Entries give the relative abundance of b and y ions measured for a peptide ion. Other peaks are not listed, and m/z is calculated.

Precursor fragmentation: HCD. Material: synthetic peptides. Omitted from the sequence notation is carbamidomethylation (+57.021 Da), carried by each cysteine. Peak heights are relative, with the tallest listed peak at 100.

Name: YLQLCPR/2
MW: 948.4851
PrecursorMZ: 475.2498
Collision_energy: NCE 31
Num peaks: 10
175.119 3 y1
272.172 15 y2
277.155 11 b2
337.176 2 y5++
393.718 2 y6++
405.213 6 b3
432.202 18 y3
545.286 47 y4
673.345 100 y5
786.429 17 y6

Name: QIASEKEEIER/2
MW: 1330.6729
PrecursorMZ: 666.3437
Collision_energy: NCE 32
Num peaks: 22
175.119 23 y1
242.150 23 b2
304.162 5 y2
313.187 9 b3
400.219 1 b4
402.217 6 y6++
417.246 11 y3
466.738 4 y7++
510.254 14 y8++
529.262 2 b5
545.772 37 y9++
546.288 31 y4
602.314 13 y10++
675.331 33 y5
786.399 2 b7
803.426 36 y6
915.442 3 b8
932.468 18 y7
1019.500 40 y8
1090.537 100 y9
1157.568 1 b10
1203.622 3 y10

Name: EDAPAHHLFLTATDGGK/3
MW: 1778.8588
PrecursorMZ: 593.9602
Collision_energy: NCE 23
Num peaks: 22
245.077 19 b2
261.156 19 y3
316.114 9 b3
325.161 3 y7++
381.703 3 y8++
436.206 16 b8++
477.230 9 y5
509.741 28 b9++
548.267 22 y6
566.283 22 b10++
580.309 3 y11++
616.807 3 b11++
648.838 12 y12++
649.315 53 y7
684.357 9 y13++
732.883 100 y14++
760.362 9 b14++
762.399 34 y8
768.402 47 y15++
817.384 3 b16++
825.915 12 y16++
909.468 22 y9

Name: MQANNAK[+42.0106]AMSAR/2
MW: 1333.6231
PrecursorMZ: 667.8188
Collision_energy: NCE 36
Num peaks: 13
175.119 21 y1
246.156 7 y2
260.106 47 b2
331.143 12 b3
333.188 19 y3
445.186 3 b4
464.229 28 y4
535.266 55 y5
705.371 50 y6
776.408 41 y7
890.451 33 y8
1004.494 48 y9
1075.531 100 y10

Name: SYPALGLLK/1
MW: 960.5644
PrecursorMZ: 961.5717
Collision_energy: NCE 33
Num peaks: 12
147.113 14 y1
251.103 8 b2
260.197 11 y2
348.155 12 b3
373.281 13 y3
419.193 19 b4
430.302 44 y4
532.277 6 b5
543.386 28 y5
589.298 12 b6
702.382 13 b7
711.476 100 y7

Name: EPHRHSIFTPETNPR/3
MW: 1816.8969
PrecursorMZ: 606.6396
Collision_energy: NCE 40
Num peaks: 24
175.119 12 y1
227.103 23 b2
272.172 36 y2
308.656 3 y5++
329.164 8 b5++
357.182 35 y6++
372.680 17 b6++
386.215 9 y3
407.706 1 y7++
429.222 4 b7++
487.262 59 y4
502.757 1 b8++
520.263 5 b4
616.305 31 y5
657.322 4 b5
713.358 100 y6
727.879 3 y12++
744.354 4 b6
796.408 5 y13++
814.405 19 y7
857.438 3 b7
961.474 21 y8
1074.558 3 y9
1161.590 3 y10

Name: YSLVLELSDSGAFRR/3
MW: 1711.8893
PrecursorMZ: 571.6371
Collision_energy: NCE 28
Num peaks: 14
175.119 2 y1
251.103 14 b2
347.193 12 y6++
364.187 6 b3
404.707 1 y7++
448.223 4 y8++
463.255 4 b4
504.765 14 y9++
569.286 30 y10++
625.828 100 y11++
675.362 66 y12++
693.379 5 y6
731.904 63 y13++
775.420 50 y14++

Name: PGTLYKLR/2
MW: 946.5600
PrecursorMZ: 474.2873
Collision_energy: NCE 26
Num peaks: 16
155.081 36 b2
175.119 20 y1
256.129 41 b3
288.203 14 y2
346.726 4 y5++
369.213 14 b4
397.250 35 y6++
416.298 28 y3
425.761 41 y7++
532.277 5 b5
579.361 90 y4
660.372 4 b6
692.445 47 y5
773.456 5 b7
793.493 44 y6
850.515 100 y7

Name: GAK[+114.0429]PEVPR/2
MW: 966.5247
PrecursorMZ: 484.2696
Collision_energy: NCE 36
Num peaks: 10
129.066 1 b2
175.119 5 y1
272.172 10 y2
299.171 3 y5++
371.204 21 b3
371.240 7 y3
420.240 2 y6++
500.283 5 y4
597.336 100 y5
839.473 4 y6